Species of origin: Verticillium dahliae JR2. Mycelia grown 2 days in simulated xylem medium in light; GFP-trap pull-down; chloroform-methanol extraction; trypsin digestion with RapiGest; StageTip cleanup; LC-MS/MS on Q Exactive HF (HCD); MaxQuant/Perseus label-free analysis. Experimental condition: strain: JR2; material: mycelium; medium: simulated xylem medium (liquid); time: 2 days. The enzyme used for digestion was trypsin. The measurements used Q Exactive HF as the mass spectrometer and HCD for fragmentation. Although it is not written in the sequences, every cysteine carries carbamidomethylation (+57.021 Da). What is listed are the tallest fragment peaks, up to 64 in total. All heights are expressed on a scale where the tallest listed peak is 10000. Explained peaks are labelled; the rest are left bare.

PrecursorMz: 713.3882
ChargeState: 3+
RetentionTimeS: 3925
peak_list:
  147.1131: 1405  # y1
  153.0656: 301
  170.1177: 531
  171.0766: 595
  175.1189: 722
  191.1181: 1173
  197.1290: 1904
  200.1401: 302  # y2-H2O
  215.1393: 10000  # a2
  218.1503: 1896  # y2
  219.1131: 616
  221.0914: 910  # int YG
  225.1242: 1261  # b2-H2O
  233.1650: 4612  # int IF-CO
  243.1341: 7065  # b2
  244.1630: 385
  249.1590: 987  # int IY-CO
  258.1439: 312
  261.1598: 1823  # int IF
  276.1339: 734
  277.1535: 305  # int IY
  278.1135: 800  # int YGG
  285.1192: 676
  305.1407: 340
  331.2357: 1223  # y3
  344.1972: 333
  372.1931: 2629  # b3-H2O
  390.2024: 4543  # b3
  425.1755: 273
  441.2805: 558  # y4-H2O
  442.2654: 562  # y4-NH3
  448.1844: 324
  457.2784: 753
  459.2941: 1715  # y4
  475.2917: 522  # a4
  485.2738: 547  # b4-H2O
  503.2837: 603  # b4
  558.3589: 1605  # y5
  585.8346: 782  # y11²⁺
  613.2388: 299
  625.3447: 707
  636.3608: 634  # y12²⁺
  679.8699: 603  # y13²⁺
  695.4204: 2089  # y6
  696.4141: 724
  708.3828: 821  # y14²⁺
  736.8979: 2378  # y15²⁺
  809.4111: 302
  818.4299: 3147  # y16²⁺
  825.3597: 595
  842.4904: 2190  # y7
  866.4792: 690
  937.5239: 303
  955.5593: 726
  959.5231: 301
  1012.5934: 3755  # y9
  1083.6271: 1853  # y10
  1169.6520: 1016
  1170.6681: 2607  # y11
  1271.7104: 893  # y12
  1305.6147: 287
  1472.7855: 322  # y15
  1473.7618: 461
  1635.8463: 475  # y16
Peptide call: EIFIYGGSTSAGLFHVQLAK [90%]
Modified residues: none | Formula: C100H152N24O28 | Monoisotopic mass: 2137.1208 Da | Cleavages seen: 17 of 19 | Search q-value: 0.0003 | Taxon: Verticillium dahliae | Precursor neutral mass: 2137.143 Da